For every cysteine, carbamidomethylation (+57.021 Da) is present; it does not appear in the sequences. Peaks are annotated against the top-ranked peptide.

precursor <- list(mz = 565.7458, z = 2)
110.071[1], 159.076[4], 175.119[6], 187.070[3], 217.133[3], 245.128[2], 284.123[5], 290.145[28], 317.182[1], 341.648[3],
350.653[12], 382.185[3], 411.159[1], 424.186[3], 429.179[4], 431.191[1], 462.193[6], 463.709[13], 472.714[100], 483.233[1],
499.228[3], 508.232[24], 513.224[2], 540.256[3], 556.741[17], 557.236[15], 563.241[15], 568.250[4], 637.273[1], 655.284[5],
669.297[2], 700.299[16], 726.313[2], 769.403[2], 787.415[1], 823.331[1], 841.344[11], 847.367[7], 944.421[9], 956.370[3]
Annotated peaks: y(1) +R (175.12), y(2) +D (290.15), y(4) +GD (462.19), y(5) +T (563.24), y(6) +H (700.30), y(6)^2+ (350.65), y(7) +F (847.37), y(7)^2+ (424.19), y(8) +P (944.42), y(8)^2+ (472.71), y(9)^2+ +A (508.23), b(2) +DA (187.07), b(3) +P (284.12), b(4) +F (431.19), b(5) +H (568.25), b(6) +T (669.30), b(7) +G (726.31), b(8) +D (841.34), b(9) +D (956.37), y(6)-H2O^2+ (341.65), y(8)-H2O^2+ (463.71), y(9)-H2O^2+ (499.23), b(8)-H2O (823.33), a(2) (159.08), a(5) (540.26), prec-H2O^2+ (556.74), prec-NH3^2+ (557.24), int. PF-CO (217.13), int. PF (245.13), int. PFH (382.19), int. HTGD (411.16), int. PFHT (483.23), int. PFHTGD (655.28), H immonium (110.07)
Best match: DAPFHTGDDR (secure, 99%)
Chemical formula: C47H67N15O18
Calculated monoisotopic mass: 1129.4789 Da
Error: -1.6 ppm
Explained intensity: 97%
Measured neutral mass: 1129.477 Da
Order taken from the database: none

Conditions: Recorded for this sample: run type: standard. Fragmentation used: HCD. These are synthetic peptides, not a digest.